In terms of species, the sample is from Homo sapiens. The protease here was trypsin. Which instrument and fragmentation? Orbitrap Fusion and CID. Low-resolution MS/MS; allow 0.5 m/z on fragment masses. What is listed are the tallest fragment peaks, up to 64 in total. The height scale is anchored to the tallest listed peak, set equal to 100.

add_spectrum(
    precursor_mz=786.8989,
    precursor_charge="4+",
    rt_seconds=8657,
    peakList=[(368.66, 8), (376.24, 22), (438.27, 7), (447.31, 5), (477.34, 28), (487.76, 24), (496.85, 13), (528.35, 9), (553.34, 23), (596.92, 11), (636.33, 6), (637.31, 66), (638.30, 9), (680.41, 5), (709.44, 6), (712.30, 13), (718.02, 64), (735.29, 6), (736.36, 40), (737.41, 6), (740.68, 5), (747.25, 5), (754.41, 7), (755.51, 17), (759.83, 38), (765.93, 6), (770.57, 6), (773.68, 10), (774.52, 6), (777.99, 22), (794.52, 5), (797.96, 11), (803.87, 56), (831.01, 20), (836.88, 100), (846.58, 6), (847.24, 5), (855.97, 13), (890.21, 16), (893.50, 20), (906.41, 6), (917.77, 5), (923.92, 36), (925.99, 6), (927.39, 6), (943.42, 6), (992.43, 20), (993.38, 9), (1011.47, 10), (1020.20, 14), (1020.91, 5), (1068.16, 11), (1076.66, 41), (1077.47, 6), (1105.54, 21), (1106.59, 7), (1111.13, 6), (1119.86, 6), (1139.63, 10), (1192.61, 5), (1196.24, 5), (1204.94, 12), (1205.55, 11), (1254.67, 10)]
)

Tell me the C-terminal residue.
Lysine, written K.

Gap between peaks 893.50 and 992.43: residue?
The observed gap, 98.93, agrees with the residue mass of valine (V), 99.07.

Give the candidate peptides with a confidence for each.
(+229.16)-TGPC(+57.02)FTVISNQMC(+57.02)QGQLSGIVC(+57.02)TK(+229.16) 99%

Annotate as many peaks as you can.
368.66	y_4++
376.24	y_1
477.34	y_2
496.85	b_7++
596.92	b_9++
637.31	y_3
638.30	y_3 13C
718.02	b_11++
736.36	y_4
737.41	y_4 13C
855.97	y_13++
893.50	b_6
906.41	y_6
927.39	b_14++
992.43	b_7
993.38	b_7 13C
1020.20	b_16++
1076.66	b_17++
1105.54	b_8
1111.13	b_18-H2O++
1139.63	b_19-H2O++
1192.61	b_9
1196.24	b_20-H2O++
1204.94	b_20++
1254.67	b_21++

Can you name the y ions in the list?
y1, y2, y3, y4, y6 and y13.